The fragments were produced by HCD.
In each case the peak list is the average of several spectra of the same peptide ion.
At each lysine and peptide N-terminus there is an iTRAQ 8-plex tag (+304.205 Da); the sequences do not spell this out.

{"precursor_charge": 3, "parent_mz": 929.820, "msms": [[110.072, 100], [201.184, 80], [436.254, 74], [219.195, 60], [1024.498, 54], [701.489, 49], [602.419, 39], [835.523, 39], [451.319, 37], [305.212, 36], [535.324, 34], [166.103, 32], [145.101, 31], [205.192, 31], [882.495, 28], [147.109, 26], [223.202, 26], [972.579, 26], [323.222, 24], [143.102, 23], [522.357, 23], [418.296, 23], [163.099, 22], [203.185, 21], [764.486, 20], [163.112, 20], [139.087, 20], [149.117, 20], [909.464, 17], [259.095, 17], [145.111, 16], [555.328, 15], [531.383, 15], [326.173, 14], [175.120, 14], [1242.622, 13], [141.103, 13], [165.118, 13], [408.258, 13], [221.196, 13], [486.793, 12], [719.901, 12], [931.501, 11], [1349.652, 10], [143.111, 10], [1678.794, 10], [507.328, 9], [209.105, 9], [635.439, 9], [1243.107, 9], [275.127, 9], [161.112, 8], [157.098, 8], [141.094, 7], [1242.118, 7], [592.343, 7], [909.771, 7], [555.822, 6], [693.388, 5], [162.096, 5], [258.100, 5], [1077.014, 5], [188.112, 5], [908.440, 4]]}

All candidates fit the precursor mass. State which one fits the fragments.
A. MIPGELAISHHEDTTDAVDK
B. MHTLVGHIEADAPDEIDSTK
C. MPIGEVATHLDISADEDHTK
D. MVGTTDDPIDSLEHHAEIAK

D

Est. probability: 99%
Annotated peaks: 451.32 (y1 +K), 522.36 (y2 +A), 635.44 (y3 +I), 764.49 (y4 +E), 835.52 (y5 +A), 972.58 (y6 +H), 486.79 (y6²⁺), 555.33 (y7²⁺ +H), 719.90 (y10²⁺ +SLE), 882.50 (y13²⁺ +PID), 436.25 (b1 +M), 535.32 (b2 +V), 592.34 (b3 +G), 693.39 (b4 +T), 909.46 (b6 +TD), 1024.50 (b7 +D), 1349.65 (b10 +PID), 1678.79 (b13 +SLE), 908.44 (b14²⁺ +H), 1077.01 (b17²⁺ +HAE), 931.50 (y14-NH3²⁺), 408.26 (a1), 507.33 (a2), 157.10 (int(VG)), 209.11 (int(HA)), 275.13 (int(HH)), 326.17 (int(DPI)), 110.07 (imm. H), 305.21 (cleaved tag), 555.82 (y7²⁺ 13C)